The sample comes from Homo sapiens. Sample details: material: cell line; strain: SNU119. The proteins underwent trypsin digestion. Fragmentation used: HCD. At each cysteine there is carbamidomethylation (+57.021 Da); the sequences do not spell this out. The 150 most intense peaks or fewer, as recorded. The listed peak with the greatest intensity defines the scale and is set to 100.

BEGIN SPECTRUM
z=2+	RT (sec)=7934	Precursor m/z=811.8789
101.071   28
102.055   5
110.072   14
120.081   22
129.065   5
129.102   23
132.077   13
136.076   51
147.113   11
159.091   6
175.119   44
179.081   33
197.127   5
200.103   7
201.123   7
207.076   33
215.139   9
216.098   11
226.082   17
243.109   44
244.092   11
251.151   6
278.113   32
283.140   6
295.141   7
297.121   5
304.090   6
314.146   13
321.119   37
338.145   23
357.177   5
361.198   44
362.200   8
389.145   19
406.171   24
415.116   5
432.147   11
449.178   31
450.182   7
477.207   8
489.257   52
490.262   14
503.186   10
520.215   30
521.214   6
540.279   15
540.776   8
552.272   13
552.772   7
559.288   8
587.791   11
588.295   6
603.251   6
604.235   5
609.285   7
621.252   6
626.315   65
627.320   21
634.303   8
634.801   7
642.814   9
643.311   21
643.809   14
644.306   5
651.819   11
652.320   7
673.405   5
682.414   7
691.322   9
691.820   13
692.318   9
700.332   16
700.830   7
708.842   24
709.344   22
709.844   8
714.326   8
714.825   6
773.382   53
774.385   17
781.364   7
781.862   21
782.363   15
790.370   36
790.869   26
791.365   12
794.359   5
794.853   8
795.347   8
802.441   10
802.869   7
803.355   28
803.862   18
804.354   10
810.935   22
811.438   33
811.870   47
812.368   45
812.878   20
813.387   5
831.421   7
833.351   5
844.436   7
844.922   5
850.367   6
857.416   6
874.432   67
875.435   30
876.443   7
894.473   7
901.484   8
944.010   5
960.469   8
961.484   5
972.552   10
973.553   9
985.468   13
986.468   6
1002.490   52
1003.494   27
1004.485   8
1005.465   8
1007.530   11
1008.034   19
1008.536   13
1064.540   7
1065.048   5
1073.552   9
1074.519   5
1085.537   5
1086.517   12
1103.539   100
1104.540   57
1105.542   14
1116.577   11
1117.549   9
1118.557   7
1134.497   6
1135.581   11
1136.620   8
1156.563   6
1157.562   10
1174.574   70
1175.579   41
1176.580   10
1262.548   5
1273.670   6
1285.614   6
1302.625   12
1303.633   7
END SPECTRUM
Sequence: (+43.01)-YNQATQTFHQWR
ID confidence: near certain, 99%
PTMs: carbamylation on the N-terminus
Theoretical neutral mass: 1621.7386 Da
Mass error: +2.9 ppm
Cleavages seen: 11 of 11
Residues the ladder does not order: none
Assigned peaks:
175.119: y1+
361.198: y2+
489.257: y3+
626.315: y4+
773.382: y5+
874.432: y6+
1002.490: y7+
1103.539: y8+
552.272: y8++
1174.574: y9+
587.791: y9++
1302.625: y10+
651.819: y10++
708.842: y11++
207.076: b1+
321.119: b2+
449.178: b3+
520.215: b4+
850.367: b7+
1134.497: b9+
1262.548: b10+
609.285: y4-NH3+
985.468: y7-NH3+
1085.537: y8-H2O+
1086.517: y8-NH3+
1156.563: y9-H2O+
1285.614: y10-NH3+
642.814: y10-H2O++
643.311: y10-NH3++
700.332: y11-NH3++
304.090: b2-NH3+
432.147: b3-NH3+
503.186: b4-NH3+
603.251: b5-H2O+
604.235: b5-NH3+
179.081: a1+
802.869: parent-H2O++
200.103: int QA
243.109: int NQ
314.146: int NQA
101.071: immonium Q
110.072: immonium H
120.081: immonium F
136.076: immonium Y
159.091: immonium W
362.200: y2+ 13C
450.182: b3+ 13C
490.262: y3+ 13C
521.214: b4+ 13C
552.772: y8++ 13C
588.295: y9++ 13C
627.320: y4+ 13C
643.809: y10-NH3++ 13C
644.306: y10-NH3++ 13C2
652.320: y10++ 13C
700.830: y11-NH3++ 13C
709.344: y11++ 13C
709.844: y11++ 13C2
774.385: y5+ 13C
875.435: y6+ 13C
876.443: y6+ 13C2
986.468: y7-NH3+ 13C
1003.494: y7+ 13C
1104.540: y8+ 13C
1105.542: y8+ 13C2
1175.579: y9+ 13C
1176.580: y9+ 13C2
1303.633: y10+ 13C